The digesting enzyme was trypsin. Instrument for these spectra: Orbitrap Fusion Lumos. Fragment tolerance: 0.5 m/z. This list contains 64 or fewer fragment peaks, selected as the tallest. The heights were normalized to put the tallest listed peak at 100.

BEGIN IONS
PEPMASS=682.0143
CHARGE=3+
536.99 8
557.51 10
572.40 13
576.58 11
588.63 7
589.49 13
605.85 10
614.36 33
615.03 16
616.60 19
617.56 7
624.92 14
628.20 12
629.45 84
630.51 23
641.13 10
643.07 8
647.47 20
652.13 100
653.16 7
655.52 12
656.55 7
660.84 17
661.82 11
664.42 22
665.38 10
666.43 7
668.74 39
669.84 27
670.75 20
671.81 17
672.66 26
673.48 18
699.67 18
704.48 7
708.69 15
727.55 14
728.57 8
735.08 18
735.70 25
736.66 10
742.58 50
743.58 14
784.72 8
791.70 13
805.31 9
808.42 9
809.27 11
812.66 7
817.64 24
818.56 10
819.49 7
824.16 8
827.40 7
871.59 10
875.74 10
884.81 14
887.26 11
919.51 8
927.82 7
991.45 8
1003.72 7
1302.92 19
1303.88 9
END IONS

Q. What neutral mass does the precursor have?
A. The m/z less the proton mass (1.00728), all multiplied by 3, is 2043.021 Da.

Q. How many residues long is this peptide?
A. 19 amino acid residues.

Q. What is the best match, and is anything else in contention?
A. YLDALAGLWNNALGGNEPR, confident

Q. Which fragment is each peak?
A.
ion	m/z
b12(2+)	652.13
y6	629.45
y7	742.58
y11(2+)	614.36
b8	817.64
y6 iso1	630.51
b6	647.47
b12	1302.92
b11(2+)	616.60
y13(2+) or b13-H2O(2+)	699.67
y14(2+)	735.08
b13(2+)	708.69
y17(2+)	884.81
y7 iso1	743.58
y15(2+)	791.70
y5	572.40
b5	576.58
b17(2+)	887.26
b8 iso1	818.56
b12 iso1	1303.88
b12-H2O(2+)	643.07
b7	704.48
y16(2+)	827.40
b9	1003.72
y9	927.82

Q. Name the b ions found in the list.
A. b5, b6, b7, b8, b9, b11, b12, b13 and b17.

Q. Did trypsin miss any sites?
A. Zero.